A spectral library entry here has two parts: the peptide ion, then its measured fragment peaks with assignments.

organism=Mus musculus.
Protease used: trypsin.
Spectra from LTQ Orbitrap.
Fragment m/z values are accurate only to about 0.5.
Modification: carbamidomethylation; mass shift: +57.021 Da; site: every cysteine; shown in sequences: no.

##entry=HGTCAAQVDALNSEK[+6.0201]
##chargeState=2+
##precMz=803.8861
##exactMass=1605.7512
mz|norm. int.|ion
456.11|4|b4
466.41|4|y4-NH3
483.23|13|y4
527.40|5|b5
569.40|6|
587.38|9|
596.42|7|y5
598.33|11|b6
599.36|4|b6 isotope
641.41|16|
659.34|38|
665.23|5|
666.74|11|
667.47|52|y6
670.62|4|
708.89|5|
713.31|31|
714.38|7|
726.40|25|b7
731.40|100|
732.48|7|
749.46|7|
754.54|4|
759.99|5|
760.90|5|
767.48|6|
772.93|11|
776.10|4|
781.65|6|
782.45|26|y7
785.46|92|
786.36|77|
792.97|9|
793.85|10|
795.01|99|parent-H2O++
825.47|5|b8
881.31|15|y8
922.41|9|b9-H2O
923.32|7|
940.34|34|b9
941.34|12|b9 isotope
975.27|4|
992.35|6|
1009.58|12|y9
1011.35|11|b10
1063.46|3|y10-NH3
1080.63|18|y10
1106.39|6|
1107.51|4|
1121.54|3|
1124.59|9|b11
1125.54|7|b11 isotope
1151.59|8|y11
1238.56|9|b12
1311.62|16|y12
1394.40|6|
1395.45|3|
1412.02|5|
1412.90|12|y13
1413.75|10|y13 isotope
1437.51|5|b14-NH3
1454.54|9|b14
1469.54|10|y14
1470.29|4|
END
P(correct): 0.99